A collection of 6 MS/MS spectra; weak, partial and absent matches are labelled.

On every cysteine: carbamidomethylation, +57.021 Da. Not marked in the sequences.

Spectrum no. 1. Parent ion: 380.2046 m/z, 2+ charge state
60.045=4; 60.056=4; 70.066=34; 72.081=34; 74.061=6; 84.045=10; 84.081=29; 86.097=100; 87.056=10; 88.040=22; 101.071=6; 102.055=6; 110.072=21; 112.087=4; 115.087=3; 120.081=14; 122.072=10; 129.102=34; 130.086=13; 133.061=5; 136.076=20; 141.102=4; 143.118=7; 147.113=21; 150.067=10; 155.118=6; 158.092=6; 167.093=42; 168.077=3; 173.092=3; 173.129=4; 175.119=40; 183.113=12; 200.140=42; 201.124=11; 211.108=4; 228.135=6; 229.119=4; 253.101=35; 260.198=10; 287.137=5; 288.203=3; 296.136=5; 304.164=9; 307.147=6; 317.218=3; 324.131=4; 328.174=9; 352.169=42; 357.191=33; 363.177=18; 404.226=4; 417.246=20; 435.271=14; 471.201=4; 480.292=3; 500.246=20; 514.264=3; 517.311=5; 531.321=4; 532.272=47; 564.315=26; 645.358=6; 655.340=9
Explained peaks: nothing assigned
Proposed peptide: not identified

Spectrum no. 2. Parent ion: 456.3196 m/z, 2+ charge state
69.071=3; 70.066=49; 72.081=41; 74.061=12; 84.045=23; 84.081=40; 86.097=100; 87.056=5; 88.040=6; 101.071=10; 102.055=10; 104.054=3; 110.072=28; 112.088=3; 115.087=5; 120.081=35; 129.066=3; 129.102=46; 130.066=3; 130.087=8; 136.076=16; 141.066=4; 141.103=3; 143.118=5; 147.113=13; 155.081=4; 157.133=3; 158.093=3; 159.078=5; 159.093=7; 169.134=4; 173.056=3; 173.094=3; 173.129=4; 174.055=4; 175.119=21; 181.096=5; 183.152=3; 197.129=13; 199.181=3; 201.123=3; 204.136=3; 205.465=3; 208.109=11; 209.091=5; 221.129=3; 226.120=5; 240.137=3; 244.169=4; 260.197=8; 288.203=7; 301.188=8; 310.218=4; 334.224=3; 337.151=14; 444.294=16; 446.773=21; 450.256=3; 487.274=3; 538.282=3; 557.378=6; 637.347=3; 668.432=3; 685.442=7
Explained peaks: nothing assigned
Proposed peptide: no peptide assigned

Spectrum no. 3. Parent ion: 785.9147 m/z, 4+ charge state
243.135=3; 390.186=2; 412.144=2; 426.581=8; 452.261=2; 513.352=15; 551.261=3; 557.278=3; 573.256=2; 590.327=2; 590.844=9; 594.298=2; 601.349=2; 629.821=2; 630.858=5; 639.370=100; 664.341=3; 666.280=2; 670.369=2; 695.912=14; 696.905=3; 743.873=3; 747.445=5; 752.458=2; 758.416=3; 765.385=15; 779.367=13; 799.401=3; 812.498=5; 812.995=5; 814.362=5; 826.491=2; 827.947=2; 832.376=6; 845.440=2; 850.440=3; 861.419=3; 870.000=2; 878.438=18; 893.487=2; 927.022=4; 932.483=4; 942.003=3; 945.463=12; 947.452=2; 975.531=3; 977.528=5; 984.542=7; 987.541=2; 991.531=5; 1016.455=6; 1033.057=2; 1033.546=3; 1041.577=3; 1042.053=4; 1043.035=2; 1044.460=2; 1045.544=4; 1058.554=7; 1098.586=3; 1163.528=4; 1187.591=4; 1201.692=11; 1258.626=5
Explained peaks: 758.416: y6; 942.003: y17²⁺; 977.528: y18²⁺ +A; 1042.053: y19²⁺ +E; 1058.554: b10; 1187.591: b11 +E; 594.298: b11²⁺; 1258.626: b12 +A; 629.821: b12²⁺; 1033.057: y19-H2O²⁺; 1033.546: y19-NH3²⁺
Proposed peptide: SLEEEKAAVTEAVRALLANQDSGEVQQVR
Reliability: 40%

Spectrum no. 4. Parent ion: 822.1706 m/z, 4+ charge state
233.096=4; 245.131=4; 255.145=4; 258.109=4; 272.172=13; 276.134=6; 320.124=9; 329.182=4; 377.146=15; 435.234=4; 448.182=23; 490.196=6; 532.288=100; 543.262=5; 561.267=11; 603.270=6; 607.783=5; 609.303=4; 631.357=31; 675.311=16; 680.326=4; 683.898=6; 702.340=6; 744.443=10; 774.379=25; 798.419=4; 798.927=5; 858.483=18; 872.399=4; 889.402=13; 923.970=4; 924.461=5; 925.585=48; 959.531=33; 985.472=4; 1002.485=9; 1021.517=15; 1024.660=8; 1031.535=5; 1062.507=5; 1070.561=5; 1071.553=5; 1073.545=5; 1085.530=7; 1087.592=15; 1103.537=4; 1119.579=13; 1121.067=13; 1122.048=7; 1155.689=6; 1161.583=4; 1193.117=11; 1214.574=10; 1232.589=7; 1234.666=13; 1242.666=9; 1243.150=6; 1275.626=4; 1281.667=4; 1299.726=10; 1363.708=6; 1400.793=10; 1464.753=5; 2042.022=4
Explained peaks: nothing assigned
Proposed peptide: no confident match

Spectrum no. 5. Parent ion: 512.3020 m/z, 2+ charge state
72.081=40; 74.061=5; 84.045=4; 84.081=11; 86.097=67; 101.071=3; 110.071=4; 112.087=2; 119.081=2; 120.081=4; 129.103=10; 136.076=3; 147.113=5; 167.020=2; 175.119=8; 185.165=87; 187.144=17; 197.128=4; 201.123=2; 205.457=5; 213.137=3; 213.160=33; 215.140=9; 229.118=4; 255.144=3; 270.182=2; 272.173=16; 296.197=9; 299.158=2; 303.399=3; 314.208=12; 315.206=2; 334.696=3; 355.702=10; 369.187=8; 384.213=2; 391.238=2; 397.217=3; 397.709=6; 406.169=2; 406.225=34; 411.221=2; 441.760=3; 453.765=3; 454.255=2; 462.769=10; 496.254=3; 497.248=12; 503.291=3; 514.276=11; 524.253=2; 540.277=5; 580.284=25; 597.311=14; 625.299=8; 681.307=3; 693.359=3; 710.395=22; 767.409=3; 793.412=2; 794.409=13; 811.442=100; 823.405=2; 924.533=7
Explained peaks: nothing assigned
Proposed peptide: unassigned

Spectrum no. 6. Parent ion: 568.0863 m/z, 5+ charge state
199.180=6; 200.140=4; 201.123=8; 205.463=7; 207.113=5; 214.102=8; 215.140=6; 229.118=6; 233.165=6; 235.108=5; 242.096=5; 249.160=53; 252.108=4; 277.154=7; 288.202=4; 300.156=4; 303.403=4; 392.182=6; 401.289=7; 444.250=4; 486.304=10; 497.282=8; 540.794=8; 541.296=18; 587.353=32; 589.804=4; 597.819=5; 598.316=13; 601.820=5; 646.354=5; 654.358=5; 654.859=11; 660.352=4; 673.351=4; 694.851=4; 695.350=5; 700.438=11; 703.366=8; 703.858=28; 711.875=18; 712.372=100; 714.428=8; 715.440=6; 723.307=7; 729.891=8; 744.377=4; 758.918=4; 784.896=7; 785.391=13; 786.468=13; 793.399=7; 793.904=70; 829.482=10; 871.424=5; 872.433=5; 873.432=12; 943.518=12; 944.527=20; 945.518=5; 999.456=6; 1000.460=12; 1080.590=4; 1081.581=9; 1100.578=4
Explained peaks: nothing assigned
Proposed peptide: unidentified

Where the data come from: organism=Homo sapiens. Cleaved with trypsin. The mass spectrometer used was Q Exactive HF, with HCD as the fragmentation method.